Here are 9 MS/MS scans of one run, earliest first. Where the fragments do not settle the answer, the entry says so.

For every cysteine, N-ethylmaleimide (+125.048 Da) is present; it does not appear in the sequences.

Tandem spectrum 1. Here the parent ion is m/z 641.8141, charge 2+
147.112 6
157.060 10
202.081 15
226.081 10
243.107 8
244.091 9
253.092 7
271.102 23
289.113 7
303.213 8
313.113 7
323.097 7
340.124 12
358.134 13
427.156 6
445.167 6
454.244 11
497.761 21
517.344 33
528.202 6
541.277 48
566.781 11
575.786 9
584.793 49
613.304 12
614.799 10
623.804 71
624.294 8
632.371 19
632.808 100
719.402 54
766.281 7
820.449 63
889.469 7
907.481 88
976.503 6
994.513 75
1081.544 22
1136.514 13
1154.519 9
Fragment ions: [(147.112, "y1 +K"), (303.213, "y2 +R"), (517.344, "y4 +TL"), (632.371, "y5 +D"), (719.402, "y6 +S"), (820.449, "y7 +T"), (907.481, "y8 +S"), (454.244, "y8 2+"), (994.513, "y9 +S"), (497.761, "y9 2+"), (1081.544, "y10 +S"), (541.277, "y10 2+"), (584.793, "y11 2+ +S"), (613.304, "y12 2+ +G"), (202.081, "b3 +GGS"), (289.113, "b4 +S"), (766.281, "b9"), (1136.514, "b12 +TLR"), (889.469, "y8-H2O"), (976.503, "y9-H2O"), (575.786, "y11-H2O 2+"), (271.102, "b4-H2O"), (358.134, "b5-H2O"), (445.167, "b6-H2O"), (632.808, "precursor-H2O 2+")]
Hits:
- GGSSSSTSDTLRK (99%)

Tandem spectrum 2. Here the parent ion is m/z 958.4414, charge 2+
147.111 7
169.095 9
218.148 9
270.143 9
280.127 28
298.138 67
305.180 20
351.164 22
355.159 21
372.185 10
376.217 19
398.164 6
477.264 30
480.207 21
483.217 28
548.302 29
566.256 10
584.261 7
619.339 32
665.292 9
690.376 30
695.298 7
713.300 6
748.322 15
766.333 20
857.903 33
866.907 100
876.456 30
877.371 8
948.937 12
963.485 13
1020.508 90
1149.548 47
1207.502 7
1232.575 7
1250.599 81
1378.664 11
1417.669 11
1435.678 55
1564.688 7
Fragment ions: no ion series assigned
Hits: no reliable match

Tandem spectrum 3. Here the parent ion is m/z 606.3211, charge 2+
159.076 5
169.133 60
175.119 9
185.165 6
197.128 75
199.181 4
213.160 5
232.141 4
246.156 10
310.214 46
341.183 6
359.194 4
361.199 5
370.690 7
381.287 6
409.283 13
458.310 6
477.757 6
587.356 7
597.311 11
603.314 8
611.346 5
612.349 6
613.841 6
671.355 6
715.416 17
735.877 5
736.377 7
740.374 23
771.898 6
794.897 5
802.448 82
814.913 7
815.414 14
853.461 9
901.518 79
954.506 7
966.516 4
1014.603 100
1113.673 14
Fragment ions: [(175.119, "y1 +R"), (246.156, "y2 +A"), (603.314, "y5 +LDE"), (740.374, "y6 +H"), (370.690, "y6 2+"), (853.461, "y7 +I"), (954.506, "y8 +T"), (477.757, "y8 2+"), (359.194, "b4"), (341.183, "b4-H2O")]
Hits:
- GSLTIHLDEAR (90%)

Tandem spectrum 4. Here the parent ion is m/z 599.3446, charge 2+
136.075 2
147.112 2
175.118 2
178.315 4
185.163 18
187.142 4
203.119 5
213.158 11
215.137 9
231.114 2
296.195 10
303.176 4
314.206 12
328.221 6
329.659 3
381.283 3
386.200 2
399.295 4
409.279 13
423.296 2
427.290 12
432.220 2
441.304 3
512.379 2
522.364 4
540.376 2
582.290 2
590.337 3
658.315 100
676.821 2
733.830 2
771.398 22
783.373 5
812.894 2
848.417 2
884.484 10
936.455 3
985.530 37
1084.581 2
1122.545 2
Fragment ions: [(175.118, "y1 +R"), (303.176, "y2 +Q"), (432.220, "y3 +E"), (658.315, "y5 +PQ(deam)"), (329.659, "y5 2+"), (771.398, "y6 +I"), (386.200, "y6 2+"), (884.484, "y7 +L"), (985.530, "y8 +T"), (1084.581, "y9 +V"), (213.158, "b2 +LV"), (314.206, "b3 +T"), (427.290, "b4 +L"), (540.376, "b5 +I"), (296.195, "b3-H2O"), (409.279, "b4-H2O"), (522.364, "b5-H2O"), (185.163, "a2"), (399.295, "a4"), (512.379, "a5"), (590.337, "precursor-H2O 2+"), (187.142, "TL-CO internal"), (215.137, "TL internal"), (328.221, "TLI internal")]
Hits:
- LVTLIPQ(deam)EQR (95%)

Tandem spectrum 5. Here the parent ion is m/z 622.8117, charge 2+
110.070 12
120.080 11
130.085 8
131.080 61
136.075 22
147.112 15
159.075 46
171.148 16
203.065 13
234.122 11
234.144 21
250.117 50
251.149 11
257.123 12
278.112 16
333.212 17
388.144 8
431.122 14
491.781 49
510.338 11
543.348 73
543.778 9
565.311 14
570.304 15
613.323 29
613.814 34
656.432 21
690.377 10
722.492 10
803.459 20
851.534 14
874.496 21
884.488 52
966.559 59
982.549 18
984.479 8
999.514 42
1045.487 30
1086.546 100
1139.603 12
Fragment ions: [(147.112, "y1 +K"), (234.144, "y2 +S"), (333.212, "y3 +V"), (543.348, "y5 +PI"), (656.432, "y6 +L"), (884.488, "y7 +C"), (999.514, "y8 +D"), (1086.546, "y9 +S"), (543.778, "y9 2+"), (159.075, "b2 +SA"), (130.085, "y1-NH3"), (131.080, "a2"), (203.065, "SD internal"), (431.122, "SDC internal")]
Hits:
- SASDCLPIVSK (99%)

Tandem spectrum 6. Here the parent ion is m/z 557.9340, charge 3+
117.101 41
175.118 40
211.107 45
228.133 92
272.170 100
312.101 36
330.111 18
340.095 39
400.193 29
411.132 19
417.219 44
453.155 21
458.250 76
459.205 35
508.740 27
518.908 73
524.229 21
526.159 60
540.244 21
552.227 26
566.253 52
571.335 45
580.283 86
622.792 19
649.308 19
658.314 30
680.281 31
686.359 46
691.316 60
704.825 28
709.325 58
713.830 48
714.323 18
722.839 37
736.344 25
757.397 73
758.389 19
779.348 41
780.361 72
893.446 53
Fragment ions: [(175.118, "y1 +R"), (417.219, "y3 +NQ"), (580.283, "y4 +Y"), (709.325, "y5 +E"), (780.361, "y6 +A"), (893.446, "y7 +L"), (566.253, "y9 2+ +D(al)V"), (622.792, "y10 2+ +L"), (658.314, "y11 2+ +A"), (722.839, "y12 2+ +E"), (228.133, "b2 +VQ"), (680.281, "b6"), (779.348, "b7 +V"), (400.193, "y3-NH3"), (691.316, "y5-H2O"), (649.308, "y11-H2O 2+"), (713.830, "y12-H2O 2+"), (714.323, "y12-NH3 2+"), (211.107, "b2-NH3"), (453.155, "EALD(al) internal")]
Hits:
- VQEALDVLAEYNQR with an aluminium ion in place of three protons (+23.958 Da) (unlocalised) (90%)

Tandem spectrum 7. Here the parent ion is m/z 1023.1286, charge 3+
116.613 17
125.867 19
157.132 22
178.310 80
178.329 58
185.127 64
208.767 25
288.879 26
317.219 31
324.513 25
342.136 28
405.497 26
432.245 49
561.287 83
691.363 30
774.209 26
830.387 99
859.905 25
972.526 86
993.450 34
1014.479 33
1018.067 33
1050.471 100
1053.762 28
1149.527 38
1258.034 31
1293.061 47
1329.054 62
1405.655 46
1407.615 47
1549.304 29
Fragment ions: [(317.219, "y3 +GLK"), (432.245, "y4 +D"), (830.387, "y8"), (993.450, "y9 +Y"), (1050.471, "y10 +G"), (1149.527, "y11 +V"), (1293.061, "y23 2+"), (185.127, "b2 +LA"), (1405.655, "b14"), (157.132, "a2")]
Hits:
- LAAGVAADVGHCNTPSTCVGYGPEN(deam)DGLK (90%)

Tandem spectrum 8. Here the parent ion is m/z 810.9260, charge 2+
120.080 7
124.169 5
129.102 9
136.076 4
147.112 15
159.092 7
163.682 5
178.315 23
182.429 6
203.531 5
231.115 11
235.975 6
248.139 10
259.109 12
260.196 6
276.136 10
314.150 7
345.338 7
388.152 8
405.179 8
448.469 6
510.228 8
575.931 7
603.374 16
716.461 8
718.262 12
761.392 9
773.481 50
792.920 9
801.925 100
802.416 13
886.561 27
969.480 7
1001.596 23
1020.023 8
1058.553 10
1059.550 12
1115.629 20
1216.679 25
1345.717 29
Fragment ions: [(147.112, "y1 +K"), (260.196, "y2 +I"), (603.374, "y5 +TEL"), (716.461, "y6 +I"), (773.481, "y7 +G"), (886.561, "y8 +I"), (1001.596, "y9 +D"), (1115.629, "y10 +N"), (1216.679, "y11 +T"), (1345.717, "y12 +E"), (276.136, "b2 +QF"), (405.179, "b3 +E"), (129.102, "y1-H2O"), (259.109, "b2-NH3"), (388.152, "b3-NH3"), (718.262, "b6-NH3"), (248.139, "a2"), (801.925, "precursor-H2O 2+"), (802.416, "precursor-NH3 2+"), (120.080, "immonium F")]
Hits:
- QFETNDIGITELIK (99%)

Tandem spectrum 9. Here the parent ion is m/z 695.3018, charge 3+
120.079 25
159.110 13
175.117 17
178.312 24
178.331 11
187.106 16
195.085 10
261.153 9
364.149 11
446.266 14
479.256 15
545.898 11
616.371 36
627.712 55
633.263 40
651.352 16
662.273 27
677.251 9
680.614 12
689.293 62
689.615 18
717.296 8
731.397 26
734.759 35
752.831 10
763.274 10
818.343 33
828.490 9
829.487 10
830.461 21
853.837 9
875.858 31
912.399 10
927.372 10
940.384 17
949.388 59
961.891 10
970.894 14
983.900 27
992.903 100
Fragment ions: [(175.117, "y1 +R"), (446.266, "y4 +GTL"), (616.371, "y6 +GL"), (731.397, "y7 +D"), (830.461, "y8 +V"), (818.343, "y15 2+"), (875.858, "y16 2+ +D"), (949.388, "y17 2+ +F"), (992.903, "y18 2+ +S"), (662.273, "y18 3+"), (187.106, "b2 +VS"), (940.384, "y17-H2O 2+"), (983.900, "y18-H2O 2+"), (633.263, "b6-H2O"), (159.110, "a2"), (689.293, "precursor-H2O 3+"), (689.615, "precursor-NH3 3+"), (120.079, "immonium F")]
Hits:
- VSFDMAEYTGDVDGLGTLR and a calcium ion in place of two protons (+37.947 Da), position not fixed by the fragments (90%)

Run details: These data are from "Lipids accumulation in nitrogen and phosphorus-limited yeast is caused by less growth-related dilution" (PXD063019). The study covers Yarrowia lipolytica and Rhodotorula toruloides. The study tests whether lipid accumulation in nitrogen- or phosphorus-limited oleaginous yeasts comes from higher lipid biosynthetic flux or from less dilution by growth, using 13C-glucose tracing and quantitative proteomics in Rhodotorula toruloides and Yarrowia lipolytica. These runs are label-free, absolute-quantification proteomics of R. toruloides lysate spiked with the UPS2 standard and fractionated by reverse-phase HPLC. The peptides come from proteins digested with trypsin. The technique used to fragment the peptides was HCD.